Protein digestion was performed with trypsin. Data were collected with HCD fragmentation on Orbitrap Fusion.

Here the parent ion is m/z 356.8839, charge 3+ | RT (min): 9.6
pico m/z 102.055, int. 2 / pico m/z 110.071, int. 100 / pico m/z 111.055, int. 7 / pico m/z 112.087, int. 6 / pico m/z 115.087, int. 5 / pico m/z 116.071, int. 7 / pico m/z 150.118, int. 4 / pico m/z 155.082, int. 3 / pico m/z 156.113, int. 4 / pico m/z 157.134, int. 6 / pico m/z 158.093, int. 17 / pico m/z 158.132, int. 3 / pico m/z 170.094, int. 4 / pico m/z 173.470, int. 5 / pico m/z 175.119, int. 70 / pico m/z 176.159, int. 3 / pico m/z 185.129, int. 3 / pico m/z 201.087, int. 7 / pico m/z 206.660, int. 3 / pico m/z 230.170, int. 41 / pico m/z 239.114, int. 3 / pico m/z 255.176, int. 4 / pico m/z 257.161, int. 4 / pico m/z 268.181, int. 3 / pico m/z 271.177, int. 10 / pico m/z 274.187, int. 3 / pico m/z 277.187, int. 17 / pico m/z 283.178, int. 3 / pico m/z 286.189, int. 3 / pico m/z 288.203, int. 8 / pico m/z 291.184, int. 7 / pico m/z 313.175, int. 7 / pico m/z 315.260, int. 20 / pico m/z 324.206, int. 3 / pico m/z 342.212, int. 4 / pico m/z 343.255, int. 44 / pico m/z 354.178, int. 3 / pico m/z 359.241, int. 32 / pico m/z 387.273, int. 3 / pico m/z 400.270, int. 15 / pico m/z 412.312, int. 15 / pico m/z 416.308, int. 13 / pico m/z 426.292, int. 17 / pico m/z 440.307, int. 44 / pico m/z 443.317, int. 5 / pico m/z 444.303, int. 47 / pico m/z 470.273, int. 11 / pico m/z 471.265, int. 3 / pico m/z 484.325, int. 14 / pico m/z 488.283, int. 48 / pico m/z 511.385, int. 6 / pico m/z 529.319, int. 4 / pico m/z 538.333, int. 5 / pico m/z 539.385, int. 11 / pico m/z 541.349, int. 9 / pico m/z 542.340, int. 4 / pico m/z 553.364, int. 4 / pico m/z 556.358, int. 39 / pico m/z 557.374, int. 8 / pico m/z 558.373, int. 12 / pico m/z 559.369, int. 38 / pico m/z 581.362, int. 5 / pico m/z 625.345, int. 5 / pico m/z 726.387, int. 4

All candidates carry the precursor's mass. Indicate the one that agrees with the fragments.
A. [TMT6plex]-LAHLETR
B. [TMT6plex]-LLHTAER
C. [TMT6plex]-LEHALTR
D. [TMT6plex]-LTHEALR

Candidate D: [TMT6plex]-LTHEALR.

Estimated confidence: 99%
Ion assignments: 102.055 [Imm-E]; 110.071 [Imm-H]; 112.087 [Imm-R-17]; 157.134 [internal-AL-28]; 158.093 [y1-17]; 175.119 [y1]; 185.129 [internal-AL]; 201.087 [internal-EA]; 230.170 [cleaved tag]; 239.114 [internal-TH]; 271.177 [y2-17]; 288.203 [y2]; 291.184 [b3^2]; 313.175 [y5^2]; 315.260 [a1]; 342.212 [y3-17]; 343.255 [b1]; 359.241 [y3]; 416.308 [a2]; 426.292 [b2-18]; 444.303 [b2]; 470.273 [y4-18]; 488.283 [y4]; 553.364 [a3]; 581.362 [b3]; 625.345 [y5]; 726.387 [y6]